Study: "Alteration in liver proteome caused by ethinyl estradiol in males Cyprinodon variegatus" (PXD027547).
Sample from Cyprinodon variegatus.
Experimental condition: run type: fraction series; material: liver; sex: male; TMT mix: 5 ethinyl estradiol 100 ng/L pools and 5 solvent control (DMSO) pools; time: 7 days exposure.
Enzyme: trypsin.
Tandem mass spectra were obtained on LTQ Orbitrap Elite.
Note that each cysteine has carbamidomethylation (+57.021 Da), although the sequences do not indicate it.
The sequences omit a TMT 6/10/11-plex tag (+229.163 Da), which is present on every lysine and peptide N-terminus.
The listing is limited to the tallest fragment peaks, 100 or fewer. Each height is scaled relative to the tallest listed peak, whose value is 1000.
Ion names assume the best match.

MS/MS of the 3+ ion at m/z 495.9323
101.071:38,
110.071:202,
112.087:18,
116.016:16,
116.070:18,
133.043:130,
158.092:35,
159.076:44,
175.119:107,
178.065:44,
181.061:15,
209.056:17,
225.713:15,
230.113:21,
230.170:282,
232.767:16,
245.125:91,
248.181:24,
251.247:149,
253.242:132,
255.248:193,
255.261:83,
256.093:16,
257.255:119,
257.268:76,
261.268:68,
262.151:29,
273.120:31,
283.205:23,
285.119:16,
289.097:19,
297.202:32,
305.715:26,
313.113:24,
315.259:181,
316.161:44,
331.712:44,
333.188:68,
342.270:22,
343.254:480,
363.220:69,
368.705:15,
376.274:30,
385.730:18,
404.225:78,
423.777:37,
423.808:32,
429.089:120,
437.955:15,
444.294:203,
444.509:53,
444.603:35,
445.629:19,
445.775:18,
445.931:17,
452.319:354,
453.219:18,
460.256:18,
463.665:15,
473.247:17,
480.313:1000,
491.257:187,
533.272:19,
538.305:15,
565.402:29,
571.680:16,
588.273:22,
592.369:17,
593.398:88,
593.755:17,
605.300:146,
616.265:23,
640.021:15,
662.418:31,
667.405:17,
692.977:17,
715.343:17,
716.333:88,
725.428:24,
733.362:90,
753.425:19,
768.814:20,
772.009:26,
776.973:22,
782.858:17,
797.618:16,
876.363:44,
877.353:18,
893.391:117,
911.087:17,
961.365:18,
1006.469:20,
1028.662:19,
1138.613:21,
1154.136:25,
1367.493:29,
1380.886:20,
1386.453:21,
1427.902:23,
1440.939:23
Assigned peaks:
- 480.313: b2+
- 343.254: b1+
- 452.319: a2+
- 230.170: whole tag
- 110.071: Imm-H
- 491.257: y5+
- 315.259: a1+
- 605.300: y6+
- 133.043: Imm-C(cam)
- 893.391: y8+
- 175.119: y1+
- 245.125: y2-NH3+
- 733.362: y7+
- 716.333: y7-NH3+
- 593.398: b3+
- 404.225: y4+
- 333.188: y3+
- 159.076: int(SA)
- 316.161: y3-NH3+
- 876.363: y8-NH3+
- 101.071: Imm-Q
- 158.092: y1-NH3+
- 297.202: b3++
- 273.120: int(NSA)
- 262.151: y2+
- 565.402: a3+
- 725.428: a4+
- 588.273: y6-NH3+
- 230.113: int(SAA)
- 1006.469: y9+
- 533.272: b7-NH3++
- 289.097: int(CQ)
- 753.425: b4+
- 112.087: Imm-R-NH3
- 473.247: y5-H2O+
- 715.343: y7-H2O+
Best hit: IHLCQNSAASR (0.99)
Modified residues: only the fixed ones
Elemental formula: C58[13C]4H105N20[15N]O19S
Mass error: +2.0 ppm
Explained intensity: 64%
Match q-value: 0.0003
Species: Cyprinodon variegatus
Precursor neutral mass: 1484.775 Da
Residues the ladder does not order: none